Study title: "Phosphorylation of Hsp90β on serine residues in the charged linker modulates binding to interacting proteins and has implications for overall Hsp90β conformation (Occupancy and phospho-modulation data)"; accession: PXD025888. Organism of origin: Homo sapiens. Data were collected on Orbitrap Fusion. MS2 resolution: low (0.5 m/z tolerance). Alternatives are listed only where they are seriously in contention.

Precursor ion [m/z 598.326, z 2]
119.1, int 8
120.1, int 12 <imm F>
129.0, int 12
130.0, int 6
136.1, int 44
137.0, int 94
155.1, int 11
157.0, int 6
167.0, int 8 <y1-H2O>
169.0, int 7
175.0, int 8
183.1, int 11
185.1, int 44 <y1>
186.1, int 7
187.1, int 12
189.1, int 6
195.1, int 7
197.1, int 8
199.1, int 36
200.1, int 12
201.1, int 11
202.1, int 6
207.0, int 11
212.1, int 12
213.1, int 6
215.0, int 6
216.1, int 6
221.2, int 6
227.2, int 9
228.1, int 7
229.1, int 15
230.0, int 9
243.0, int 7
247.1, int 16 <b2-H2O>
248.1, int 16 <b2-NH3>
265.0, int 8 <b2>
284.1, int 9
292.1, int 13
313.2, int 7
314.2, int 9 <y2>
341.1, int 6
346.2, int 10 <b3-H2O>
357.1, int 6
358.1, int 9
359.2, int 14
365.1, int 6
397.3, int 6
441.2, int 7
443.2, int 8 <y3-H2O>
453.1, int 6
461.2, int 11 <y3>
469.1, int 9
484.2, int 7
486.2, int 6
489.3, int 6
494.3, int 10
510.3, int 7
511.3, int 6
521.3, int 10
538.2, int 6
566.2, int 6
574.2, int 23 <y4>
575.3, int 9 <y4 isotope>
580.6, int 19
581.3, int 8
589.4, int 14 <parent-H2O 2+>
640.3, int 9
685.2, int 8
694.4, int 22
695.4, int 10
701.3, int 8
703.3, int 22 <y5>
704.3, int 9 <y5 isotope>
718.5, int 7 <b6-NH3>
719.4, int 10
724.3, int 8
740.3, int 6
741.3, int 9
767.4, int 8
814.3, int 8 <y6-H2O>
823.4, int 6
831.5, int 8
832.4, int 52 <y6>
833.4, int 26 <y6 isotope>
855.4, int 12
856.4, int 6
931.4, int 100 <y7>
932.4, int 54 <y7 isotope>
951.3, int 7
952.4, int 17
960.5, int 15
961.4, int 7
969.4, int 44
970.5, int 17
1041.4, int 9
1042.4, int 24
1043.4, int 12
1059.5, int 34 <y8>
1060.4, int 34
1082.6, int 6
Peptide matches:
1. K[Label:13C(6)15N(2)]QVEELFER[Label:13C(6)15N(4)] (99%)
Theoretical neutral mass: 1194.6364 Da
Intensity explained: 35%
Observed mass: 1194.637 Da